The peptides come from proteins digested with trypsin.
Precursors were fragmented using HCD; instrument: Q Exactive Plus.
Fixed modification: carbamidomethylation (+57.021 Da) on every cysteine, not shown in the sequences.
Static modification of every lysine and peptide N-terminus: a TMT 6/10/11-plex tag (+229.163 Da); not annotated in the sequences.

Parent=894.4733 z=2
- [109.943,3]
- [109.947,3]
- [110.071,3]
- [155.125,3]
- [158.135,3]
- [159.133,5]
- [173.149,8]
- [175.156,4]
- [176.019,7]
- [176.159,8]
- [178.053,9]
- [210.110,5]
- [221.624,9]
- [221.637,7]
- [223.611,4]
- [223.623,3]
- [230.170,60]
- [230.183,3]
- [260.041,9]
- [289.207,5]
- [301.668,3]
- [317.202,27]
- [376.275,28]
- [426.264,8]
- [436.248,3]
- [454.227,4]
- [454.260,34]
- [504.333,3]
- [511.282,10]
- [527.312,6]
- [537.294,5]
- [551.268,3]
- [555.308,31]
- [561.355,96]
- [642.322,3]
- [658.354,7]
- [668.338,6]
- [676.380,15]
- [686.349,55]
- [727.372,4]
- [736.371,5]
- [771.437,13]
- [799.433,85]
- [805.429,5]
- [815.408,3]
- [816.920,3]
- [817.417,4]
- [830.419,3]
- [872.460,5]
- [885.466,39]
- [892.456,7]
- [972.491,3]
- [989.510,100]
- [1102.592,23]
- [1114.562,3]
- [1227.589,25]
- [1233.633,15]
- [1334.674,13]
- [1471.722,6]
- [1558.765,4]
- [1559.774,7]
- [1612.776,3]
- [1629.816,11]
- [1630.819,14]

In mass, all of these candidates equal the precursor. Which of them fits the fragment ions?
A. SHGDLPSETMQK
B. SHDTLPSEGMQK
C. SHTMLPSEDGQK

Which one? C, SHTMLPSEDGQK.

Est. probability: 99%
Marked peaks:
ion	m/z
immonium H	110.071
tag ion	230.170
a1	289.207
b1	317.202
y1	376.275
a2	426.264
b2-18	436.248
b2	454.260
y2	504.333
a3	527.312
b3-18	537.294
b3	555.308
y3	561.355
a4	658.354
b4-18	668.338
y4	676.380
b4	686.349
y11-18^2	727.372
y11^2	736.371
a5	771.437
b5	799.433
y5	805.429
precursor-18^2	885.466
y6	892.456
y7-17	972.491
y7	989.510
y8	1102.592
b9	1227.589
y9	1233.633
y10	1334.674